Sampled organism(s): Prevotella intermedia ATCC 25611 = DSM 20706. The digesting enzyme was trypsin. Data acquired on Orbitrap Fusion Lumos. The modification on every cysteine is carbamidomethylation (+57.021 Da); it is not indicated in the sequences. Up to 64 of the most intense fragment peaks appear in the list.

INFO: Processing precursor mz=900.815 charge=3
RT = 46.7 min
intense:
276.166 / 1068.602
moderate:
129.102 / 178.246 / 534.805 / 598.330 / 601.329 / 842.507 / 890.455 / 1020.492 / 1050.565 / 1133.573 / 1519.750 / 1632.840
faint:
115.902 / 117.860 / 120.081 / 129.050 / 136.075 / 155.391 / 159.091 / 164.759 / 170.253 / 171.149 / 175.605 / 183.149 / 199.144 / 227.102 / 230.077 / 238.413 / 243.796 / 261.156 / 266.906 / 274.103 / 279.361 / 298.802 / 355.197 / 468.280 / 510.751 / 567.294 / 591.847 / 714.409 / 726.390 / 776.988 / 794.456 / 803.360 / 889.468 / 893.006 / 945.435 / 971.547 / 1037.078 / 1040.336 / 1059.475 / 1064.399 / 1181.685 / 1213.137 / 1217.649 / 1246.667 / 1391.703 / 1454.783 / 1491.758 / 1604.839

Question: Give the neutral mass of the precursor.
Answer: 2699.423 Da. Working: subtract the proton mass 1.00728 from the m/z, then multiply by 3.

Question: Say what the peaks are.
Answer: 276.17 y(2)+ +TR | 601.33 y(5)+ +PLD | 714.41 y(6)+ +L | 842.51 y(7)+ +K | 971.55 y(8)+ +E | 1068.60 y(9)+ +P | 534.81 y(9)++ | 1181.69 y(10)+ +I | 1454.78 y(13)+ +SGE | 598.33 b(5)+ | 726.39 b(6)+ +Q | 1020.49 b(8)+ +YM | 510.75 b(8)++ | 1133.57 b(9)+ +I | 567.29 b(9)++ | 1246.67 b(10)+ +L | 1519.75 b(13)+ +SGE | 1632.84 b(14)+ +I | 1050.57 b(18)++ | 1213.14 b(21)++ +PLD | 1491.76 a(13)+ | 1604.84 a(14)+ | 227.10 int. PE | 274.10 int. SGE | 355.20 int. PEK | 468.28 int. IPEK | 136.08 imm Y

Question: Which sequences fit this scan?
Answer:
* INRVDQYMILSGEIPEKLPLDTR (prob. 99%)

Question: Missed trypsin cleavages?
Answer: 2, C-terminal to R3 and K17.

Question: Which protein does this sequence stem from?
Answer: Uncharacterized protein (PIOMA14_I_1943, A0A0S3ULU7), residues 104 to 126; number of other genes with the same peptide: 2.

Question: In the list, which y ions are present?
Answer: y2, y5, y6, y7, y8, y9, y10 and y13.

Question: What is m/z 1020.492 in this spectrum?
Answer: At m/z 1020.492: b(8)+, corresponding to the first 8 residues (INRVDQYM), charge 1+.